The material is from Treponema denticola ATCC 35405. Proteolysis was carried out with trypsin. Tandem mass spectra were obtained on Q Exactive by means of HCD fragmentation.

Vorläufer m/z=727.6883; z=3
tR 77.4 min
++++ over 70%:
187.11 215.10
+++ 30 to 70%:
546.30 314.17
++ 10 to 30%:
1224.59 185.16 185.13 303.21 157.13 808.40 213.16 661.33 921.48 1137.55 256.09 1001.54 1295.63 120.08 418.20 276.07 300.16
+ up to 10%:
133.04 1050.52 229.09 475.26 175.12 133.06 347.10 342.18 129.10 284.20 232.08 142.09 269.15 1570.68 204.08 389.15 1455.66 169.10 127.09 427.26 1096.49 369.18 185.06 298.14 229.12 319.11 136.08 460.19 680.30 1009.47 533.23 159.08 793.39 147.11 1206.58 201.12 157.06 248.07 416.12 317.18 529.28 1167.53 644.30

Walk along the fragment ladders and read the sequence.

From precursor m/z 727.6883 and charge 3+, the neutral mass comes to 2180.043 Da.

From the C-terminus, the y series, with water plus one proton (19.018) as its origin:
y1 147.11: +128.09 = K
y2 303.21: +156.10 = R
y4 475.26: +172.05 = a gap that fits D + G (order open)
y5 546.30: +71.04 = A
y6 661.33: +115.03 = D
y7 808.40: +147.07 = F
y8 921.48: +113.08 = L/I
y9 1050.52: +129.04 = E
y10 1137.55: +87.03 = S
y11 1224.59: +87.04 = S
y12 1295.63: +71.04 = A
y13 1455.66: +160.03 = C(+57.02)
y14 1570.68: +115.02 = D
Going from the last y ion to the whole peptide (MH+): 610.37 = a gap, left open

The b ions, taken from the N-terminus, build up from a proton (1.007):
b2 215.10: +214.09 = a gap that fits D + V (order open)
b3 314.17: +99.07 = V
b4 427.26: +113.09 = L/I

Joining the ladders at b 427.26 and y 1570.68: 184.12 = a gap that fits A + L/I (order open)

These singly charged ions give only part of the sequence: {214.09}VL{184.12}DC[+57.0215]ASSELFDA{172.05}RK. Leu and Ile weigh the same, so both are written L.

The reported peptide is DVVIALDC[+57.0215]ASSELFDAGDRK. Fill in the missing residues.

214.09: DV, 214.095 by calculation
184.12: AL, 184.121 by calculation
172.05: GD, 172.048 by calculation
Total: 2180.042 Da calculated, 2180.043 Da from the precursor.

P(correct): 99%
Labelled peaks:
187.11	a2
215.10	b2
546.30	y5
314.17	b3
1224.59	y11
185.16	int(VI-CO)
185.13	int(IA)
303.21	y2
157.13	int(IA-CO)
808.40	y7
213.16	int(VI)
661.33	y6
921.48	y8
1137.55	y10
1295.63	y12
120.08	imm(F)
276.07	int(DC[+57.0215])
300.16	int(ALD)
133.04	imm(C(cam))
1050.52	y9
475.26	y4
347.10	int(DC[+57.0215]A)
129.10	y1-H2O
284.20	int(VIA)
232.08	int(C[+57.0215]A)
1570.68	y14
204.08	int(C[+57.0215]A-CO)
389.15	int(LDC[+57.0215])
1455.66	y13
427.26	b4
229.12	int(LD)
319.11	int(C[+57.0215]AS)
460.19	int(ALDC[+57.0215])
1009.47	b19-NH3++
159.08	int(AS)
147.11	y1
1206.58	y11-H2O
201.12	int(LD-CO)
248.07	int(DC[+57.0215]-CO)
529.28	y5-NH3
644.30	y6-NH3